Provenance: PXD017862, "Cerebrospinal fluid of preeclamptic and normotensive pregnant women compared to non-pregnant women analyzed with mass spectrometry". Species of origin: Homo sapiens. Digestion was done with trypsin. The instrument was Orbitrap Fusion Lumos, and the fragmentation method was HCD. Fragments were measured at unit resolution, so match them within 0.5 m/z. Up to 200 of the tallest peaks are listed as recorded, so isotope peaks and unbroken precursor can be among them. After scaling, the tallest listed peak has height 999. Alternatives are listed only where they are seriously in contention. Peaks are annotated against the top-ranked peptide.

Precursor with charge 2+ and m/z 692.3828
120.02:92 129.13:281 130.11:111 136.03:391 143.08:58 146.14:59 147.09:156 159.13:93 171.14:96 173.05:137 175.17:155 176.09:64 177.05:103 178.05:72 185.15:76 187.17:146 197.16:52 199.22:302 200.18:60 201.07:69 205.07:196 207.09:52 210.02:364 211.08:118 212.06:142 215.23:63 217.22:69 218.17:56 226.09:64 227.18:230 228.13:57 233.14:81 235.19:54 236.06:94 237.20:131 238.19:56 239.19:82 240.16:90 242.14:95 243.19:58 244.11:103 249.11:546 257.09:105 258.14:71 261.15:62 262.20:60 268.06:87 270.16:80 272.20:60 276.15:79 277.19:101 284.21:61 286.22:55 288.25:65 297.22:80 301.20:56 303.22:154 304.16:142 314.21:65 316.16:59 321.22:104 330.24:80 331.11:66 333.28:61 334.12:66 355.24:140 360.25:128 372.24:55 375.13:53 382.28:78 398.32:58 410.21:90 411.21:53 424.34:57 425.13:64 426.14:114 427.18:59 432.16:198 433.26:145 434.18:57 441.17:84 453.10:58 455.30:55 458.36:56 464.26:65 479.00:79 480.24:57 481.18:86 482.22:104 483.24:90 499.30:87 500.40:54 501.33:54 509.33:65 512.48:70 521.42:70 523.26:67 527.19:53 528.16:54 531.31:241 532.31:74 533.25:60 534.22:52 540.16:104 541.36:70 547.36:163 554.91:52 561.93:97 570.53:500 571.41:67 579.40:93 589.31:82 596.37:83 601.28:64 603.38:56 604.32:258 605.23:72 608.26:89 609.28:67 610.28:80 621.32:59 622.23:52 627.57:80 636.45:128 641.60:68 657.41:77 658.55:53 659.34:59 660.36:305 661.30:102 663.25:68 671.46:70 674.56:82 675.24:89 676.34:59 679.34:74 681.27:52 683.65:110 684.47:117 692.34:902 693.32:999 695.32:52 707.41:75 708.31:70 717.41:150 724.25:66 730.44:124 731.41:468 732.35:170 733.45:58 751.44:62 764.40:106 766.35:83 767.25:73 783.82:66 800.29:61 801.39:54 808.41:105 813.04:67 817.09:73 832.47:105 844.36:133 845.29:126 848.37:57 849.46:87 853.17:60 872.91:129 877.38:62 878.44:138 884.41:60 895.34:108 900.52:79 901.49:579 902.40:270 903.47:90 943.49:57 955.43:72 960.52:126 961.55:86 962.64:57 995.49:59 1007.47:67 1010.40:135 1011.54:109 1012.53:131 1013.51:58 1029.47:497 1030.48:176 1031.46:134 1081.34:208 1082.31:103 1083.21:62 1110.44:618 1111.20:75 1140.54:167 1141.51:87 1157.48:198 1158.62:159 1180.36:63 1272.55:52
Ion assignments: 175.17 y(1), 303.22 y(3), 432.16 y(4), 531.31 y(5), 660.36 y(6), 731.41 y(7), 844.36 y(8), 901.49 y(9), 1029.47 y(10), 1157.48 y(11), 227.18 b(2), 355.24 b(3), 523.26 b(5)-NH3, 707.41 b(7)-NH3, 199.22 a(2), 455.30 a(4), 532.31 y(5) isotope, 661.30 y(6) isotope, 732.35 y(7) isotope, 902.40 y(9) isotope, 1030.48 y(10) isotope, 1158.62 y(11) isotope
Interpretation: LLQQGLAQ(deam)VEAGR
Chance of being right: 98%
Chemical formula: C59H102N18O20 | Calculated monoisotopic mass: 1382.7518 Da | Bond coverage: 10 of 12 | Organism: Homo sapiens | Precursor neutral mass: 1382.751 Da